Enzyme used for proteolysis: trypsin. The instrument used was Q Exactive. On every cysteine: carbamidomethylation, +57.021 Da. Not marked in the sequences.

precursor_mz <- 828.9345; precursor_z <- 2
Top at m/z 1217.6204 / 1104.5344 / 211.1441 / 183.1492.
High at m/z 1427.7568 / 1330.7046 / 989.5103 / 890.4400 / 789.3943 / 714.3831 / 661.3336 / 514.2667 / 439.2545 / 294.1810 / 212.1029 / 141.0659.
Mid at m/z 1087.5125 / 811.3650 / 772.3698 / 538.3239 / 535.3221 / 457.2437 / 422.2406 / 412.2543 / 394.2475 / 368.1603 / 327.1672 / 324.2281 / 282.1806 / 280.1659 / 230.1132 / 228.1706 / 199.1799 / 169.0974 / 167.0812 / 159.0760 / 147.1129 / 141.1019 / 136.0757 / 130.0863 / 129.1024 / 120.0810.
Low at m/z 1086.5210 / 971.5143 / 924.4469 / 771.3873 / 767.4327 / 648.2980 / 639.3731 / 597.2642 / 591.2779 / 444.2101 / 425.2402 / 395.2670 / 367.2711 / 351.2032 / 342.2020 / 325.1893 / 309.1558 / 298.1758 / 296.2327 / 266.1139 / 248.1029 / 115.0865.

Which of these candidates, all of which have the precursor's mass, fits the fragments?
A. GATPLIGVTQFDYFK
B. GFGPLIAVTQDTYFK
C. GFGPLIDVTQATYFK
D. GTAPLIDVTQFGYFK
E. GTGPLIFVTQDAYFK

Option D.

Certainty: confident, 99%
Annotated peaks: [(1104.5344, "y9"), (1217.6204, "y10"), (183.1492, "internal PL-CO"), (211.1441, "internal PL"), (890.4400, "y7"), (989.5103, "y8"), (661.3336, "y5"), (439.2545, "internal PLID"), (1330.7046, "y11"), (212.1029, "b3-H2O"), (141.0659, "b2-H2O"), (514.2667, "y4"), (1427.7568, "y12"), (294.1810, "y2"), (789.3943, "y6"), (714.3831, "y12^2"), (324.2281, "internal PLI"), (169.0974, "internal AP"), (282.1806, "internal APL"), (422.2406, "b5-H2O"), (147.1129, "y1"), (457.2437, "y3"), (120.0810, "immonium F"), (136.0757, "immonium Y"), (327.1672, "b4"), (230.1132, "b3"), (772.3698, "y6-NH3"), (129.1024, "y1-H2O"), (535.3221, "b6-H2O"), (1087.5125, "y9-NH3"), (130.0863, "y1-NH3"), (538.3239, "internal PLIDV"), (368.1603, "internal FGY"), (141.1019, "internal AP-CO"), (159.0760, "b2"), (767.4327, "b8"), (444.2101, "internal DVTQ"), (309.1558, "b4-H2O"), (342.2020, "internal LID"), (639.3731, "internal PLIDVT"), (1086.5210, "y9-H2O"), (395.2670, "internal APLI")]